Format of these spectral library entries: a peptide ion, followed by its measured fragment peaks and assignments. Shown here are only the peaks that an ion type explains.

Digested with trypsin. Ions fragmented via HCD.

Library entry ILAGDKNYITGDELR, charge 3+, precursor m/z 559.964
136.08 [100] [imm. Y]  175.12 [49] [y1]
199.18 [45] [a2]  227.18 [18] [b2]
288.20 [15] [y2]  438.23 [15] [b8^2]
486.26 [17] [b9-17^2]  589.29 [17] [y5]
690.34 [53] [y6]  726.37 [17] [y13^2]
785.42 [13] [y7-18]  875.46 [16] [b8]
1080.54 [14] [y9]
Confidence: 99%

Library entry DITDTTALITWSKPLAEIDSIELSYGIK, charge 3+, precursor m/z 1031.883
129.10 [32] [y1-18]  136.08 [6] [imm. Y]
147.11 [12] [y1]  159.09 [11] [imm. W]
201.12 [100] [a2]  215.14 [7] [int IT]
216.13 [22] [int SK]  217.08 [11] [int TD]
229.12 [35] [b2]  288.13 [8] [int TW]
300.12 [7] [int TDT-18]  317.22 [10] [y3]
318.13 [8] [int TDT]  330.17 [12] [b3]
375.17 [6] [int TWS]  402.22 [8] [int WSK]
411.22 [8] [int PLAE]  445.19 [5] [b4]
480.28 [13] [y4]  546.24 [10] [b5]
567.32 [17] [y5]  629.28 [11] [b6-18]
680.40 [15] [y6]  700.32 [20] [b7-18]
718.32 [15] [b7]  809.44 [20] [y7]
813.40 [11] [b8-18]  824.45 [9] [y15^2]
831.41 [18] [b8]  888.49 [13] [y16^2]
922.53 [8] [y8]  926.49 [6] [b9-18]
932.01 [10] [y17^2]  944.50 [6] [b9]
1009.55 [20] [y9]  1025.05 [9] [y18^2]
1075.58 [19] [y19^2]  1124.58 [32] [y10]
1132.12 [13] [y20^2]  1188.66 [12] [y21^2]
1224.18 [7] [y22^2]  1237.67 [16] [y11]
1366.71 [14] [y12]  1433.27 [9] [y26^2]
1437.75 [15] [y13]  1647.89 [77] [y15]
1863.03 [9] [y17]
Confidence: 99%